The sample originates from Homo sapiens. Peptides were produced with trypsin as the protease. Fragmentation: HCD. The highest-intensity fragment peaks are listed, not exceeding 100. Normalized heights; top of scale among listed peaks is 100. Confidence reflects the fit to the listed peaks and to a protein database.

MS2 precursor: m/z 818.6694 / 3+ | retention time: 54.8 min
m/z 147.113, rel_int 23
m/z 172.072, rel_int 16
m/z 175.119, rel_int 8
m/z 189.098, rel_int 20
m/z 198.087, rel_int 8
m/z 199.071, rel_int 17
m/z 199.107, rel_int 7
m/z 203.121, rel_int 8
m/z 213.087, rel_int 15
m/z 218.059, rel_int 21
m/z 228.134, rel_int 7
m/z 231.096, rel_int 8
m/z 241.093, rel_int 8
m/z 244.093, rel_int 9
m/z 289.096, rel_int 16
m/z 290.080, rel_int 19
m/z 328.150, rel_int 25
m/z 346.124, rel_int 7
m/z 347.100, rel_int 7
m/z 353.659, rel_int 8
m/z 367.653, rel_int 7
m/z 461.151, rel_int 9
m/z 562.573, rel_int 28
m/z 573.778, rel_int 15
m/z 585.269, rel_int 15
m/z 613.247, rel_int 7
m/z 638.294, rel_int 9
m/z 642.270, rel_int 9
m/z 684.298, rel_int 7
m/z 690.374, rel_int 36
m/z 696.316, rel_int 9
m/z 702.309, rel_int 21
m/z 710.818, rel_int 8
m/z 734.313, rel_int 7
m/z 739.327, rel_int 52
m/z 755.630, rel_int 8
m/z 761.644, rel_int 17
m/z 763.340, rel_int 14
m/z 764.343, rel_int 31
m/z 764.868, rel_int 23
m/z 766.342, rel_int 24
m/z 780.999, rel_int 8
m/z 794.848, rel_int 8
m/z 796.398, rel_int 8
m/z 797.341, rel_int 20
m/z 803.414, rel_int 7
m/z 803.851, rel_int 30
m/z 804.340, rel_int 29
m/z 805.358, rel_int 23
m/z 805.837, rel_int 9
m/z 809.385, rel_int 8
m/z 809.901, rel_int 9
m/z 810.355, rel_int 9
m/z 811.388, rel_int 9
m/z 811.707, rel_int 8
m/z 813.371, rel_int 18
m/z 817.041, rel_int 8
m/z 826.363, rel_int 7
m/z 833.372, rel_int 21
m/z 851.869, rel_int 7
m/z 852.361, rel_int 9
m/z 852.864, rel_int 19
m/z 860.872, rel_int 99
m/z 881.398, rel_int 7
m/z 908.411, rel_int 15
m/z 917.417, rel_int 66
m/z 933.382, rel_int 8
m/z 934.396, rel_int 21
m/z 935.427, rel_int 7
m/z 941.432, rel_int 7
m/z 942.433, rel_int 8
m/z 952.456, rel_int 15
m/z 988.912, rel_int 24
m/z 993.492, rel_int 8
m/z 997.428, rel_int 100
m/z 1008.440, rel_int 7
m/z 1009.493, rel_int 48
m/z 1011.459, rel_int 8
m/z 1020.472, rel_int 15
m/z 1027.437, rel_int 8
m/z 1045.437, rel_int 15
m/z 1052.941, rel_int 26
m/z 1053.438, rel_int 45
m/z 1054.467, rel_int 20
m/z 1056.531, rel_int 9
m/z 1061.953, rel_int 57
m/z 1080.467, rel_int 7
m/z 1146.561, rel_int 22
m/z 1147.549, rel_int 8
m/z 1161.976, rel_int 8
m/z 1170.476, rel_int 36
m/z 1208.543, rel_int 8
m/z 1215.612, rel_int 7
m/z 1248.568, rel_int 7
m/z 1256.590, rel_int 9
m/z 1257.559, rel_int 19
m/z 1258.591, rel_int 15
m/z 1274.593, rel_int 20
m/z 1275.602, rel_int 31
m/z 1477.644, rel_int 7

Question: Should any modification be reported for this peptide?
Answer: Modified: yes (carbamylation on the N-terminus, carbamidomethylation on C3, carbamidomethylation on C5 and carbamidomethylation on C17).

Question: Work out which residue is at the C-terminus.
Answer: Lysine (K).

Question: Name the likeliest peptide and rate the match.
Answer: (carb)-AGC(cam)EC(cam)LNESDEHGFDNC(cam)LRK
Confidence: 99%
Close rivals: none

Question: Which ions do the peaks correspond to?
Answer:
| m/z | ion |
|---|---|
| 147.11 | y1 |
| 172.07 | b2 |
| 218.06 | internal GC(cam) |
| 228.13 | internal LN |
| 244.09 | internal NE |
| 290.08 | internal C(cam)E |
| 347.10 | internal GC(cam)E |
| 461.15 | b4 |
| 573.78 | y9(2+) |
| 638.29 | y10(2+) |
| 690.37 | y5 |
| 739.33 | y12(2+) |
| 761.64 | y18(3+) |
| 794.85 | y13-H2O(2+) |
| 803.85 | y13(2+) |
| 851.87 | y14-H2O(2+) |
| 852.36 | y14-NH3(2+) |
| 860.87 | y14(2+) |
| 908.41 | y15-H2O(2+) |
| 917.42 | y15(2+) |
| 935.43 | y7-NH3 |
| 952.46 | y7 |
| 988.91 | y16-NH3(2+) |
| 997.43 | y16(2+) |
| 1009.49 | y8 |
| 1052.94 | y17-H2O(2+) |
| 1053.44 | y17-NH3(2+) |
| 1061.95 | y17(2+) |
| 1146.56 | y9 |
| 1161.98 | y19-NH3(2+) |
| 1170.48 | y19(2+) |
| 1257.56 | y10-H2O |
| 1275.60 | y10 |
| 1477.64 | y12 |